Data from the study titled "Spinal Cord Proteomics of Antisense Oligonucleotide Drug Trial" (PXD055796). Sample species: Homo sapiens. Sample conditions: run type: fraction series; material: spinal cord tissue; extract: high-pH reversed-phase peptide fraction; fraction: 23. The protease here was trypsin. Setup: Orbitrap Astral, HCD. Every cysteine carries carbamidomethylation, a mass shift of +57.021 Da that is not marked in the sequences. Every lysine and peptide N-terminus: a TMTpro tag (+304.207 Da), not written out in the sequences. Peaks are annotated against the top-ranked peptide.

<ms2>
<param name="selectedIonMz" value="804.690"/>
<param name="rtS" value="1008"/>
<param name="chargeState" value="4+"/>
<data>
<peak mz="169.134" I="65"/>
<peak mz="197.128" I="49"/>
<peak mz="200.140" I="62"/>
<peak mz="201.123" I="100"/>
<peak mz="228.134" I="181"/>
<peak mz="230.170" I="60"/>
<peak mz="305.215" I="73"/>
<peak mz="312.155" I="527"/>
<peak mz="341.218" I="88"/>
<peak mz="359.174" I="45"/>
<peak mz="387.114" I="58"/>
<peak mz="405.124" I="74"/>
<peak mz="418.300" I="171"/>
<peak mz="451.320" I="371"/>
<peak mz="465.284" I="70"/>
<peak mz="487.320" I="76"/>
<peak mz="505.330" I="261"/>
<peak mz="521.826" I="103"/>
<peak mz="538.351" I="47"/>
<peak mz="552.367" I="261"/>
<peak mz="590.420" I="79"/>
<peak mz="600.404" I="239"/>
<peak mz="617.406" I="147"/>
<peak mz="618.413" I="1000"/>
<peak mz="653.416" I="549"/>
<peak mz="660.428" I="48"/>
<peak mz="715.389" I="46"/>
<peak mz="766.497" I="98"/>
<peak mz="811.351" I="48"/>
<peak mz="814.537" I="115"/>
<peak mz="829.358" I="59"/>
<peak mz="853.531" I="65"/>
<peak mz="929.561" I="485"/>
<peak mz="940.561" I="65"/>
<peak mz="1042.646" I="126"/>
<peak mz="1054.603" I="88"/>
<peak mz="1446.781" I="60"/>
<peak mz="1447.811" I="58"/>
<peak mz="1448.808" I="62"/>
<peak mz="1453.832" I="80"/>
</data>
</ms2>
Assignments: 618.41 = b3 | 653.42 = y3 | 312.16 = internal PVD | 929.56 = b6 | 451.32 = y1 | 552.37 = y2 | 505.33 = b2 | 600.40 = b3-H2O | 228.13 = internal LN | 418.30 = b1 | 1042.65 = b7 | 814.54 = b5 | 201.12 = internal SI | 766.50 = y4 | 341.22 = internal LNI | 1054.60 = y7 | 590.42 = a3 | 487.32 = b2-H2O | 405.12 = internal SDSD | 305.22 = cleaved tag | 169.13 = internal PV-CO | 940.56 = y6 | 853.53 = y5 | 200.14 = internal LN-CO | 197.13 = internal PV | 359.17 = internal MLN
Match: ISIPVDISDSDMMLNIINSSITTK - firm
Modified residues: only the fixed ones
Intensity explained: 85%
Species: Homo sapiens
Observed mass: 3214.731 Da